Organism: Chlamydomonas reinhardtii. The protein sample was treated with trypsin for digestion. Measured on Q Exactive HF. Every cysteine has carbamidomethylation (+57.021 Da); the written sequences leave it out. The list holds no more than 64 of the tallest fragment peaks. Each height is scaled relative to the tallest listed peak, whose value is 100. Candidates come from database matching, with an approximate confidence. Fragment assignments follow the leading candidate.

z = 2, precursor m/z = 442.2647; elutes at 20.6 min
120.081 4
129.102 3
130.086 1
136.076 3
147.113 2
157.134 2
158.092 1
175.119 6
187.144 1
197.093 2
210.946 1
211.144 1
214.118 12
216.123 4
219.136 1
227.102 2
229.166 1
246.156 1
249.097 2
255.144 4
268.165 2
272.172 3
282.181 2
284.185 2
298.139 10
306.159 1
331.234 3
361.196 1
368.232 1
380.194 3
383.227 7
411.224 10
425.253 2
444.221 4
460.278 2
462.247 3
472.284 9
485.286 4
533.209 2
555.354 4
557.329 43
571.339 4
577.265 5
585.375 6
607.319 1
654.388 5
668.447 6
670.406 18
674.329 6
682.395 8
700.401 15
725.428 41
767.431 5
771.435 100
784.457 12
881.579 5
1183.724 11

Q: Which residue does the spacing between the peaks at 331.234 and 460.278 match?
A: Observed 129.044, residue mass 129.043, matched to glutamate (E).

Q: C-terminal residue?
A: K (lysine).

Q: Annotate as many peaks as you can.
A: y_1-H2O = 129.102, y_1-NH3 = 130.086, y_1 = 147.113, b_2-NH3 = 197.093, b_2 = 214.118, int PEA = 298.139, y_3 = 331.234, int IPEA = 411.224, y_4 = 460.278, y_5 = 557.329, y_7-NH3 = 767.431, y_7 = 784.457

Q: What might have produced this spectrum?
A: VNIPEAIK - 0.99

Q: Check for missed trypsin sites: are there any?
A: Zero.

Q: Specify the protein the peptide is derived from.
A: Inner membrane ALBINO3-like protein 2, chloroplastic (ALB3.2, Q8LKI3), residues 314 to 321.

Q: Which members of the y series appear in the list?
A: y1, y3, y4, y5 and y7.

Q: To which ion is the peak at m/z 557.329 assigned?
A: Ion y_5 is the peak at m/z 557.329: the last 5 residues (PEAIK), charge 1+.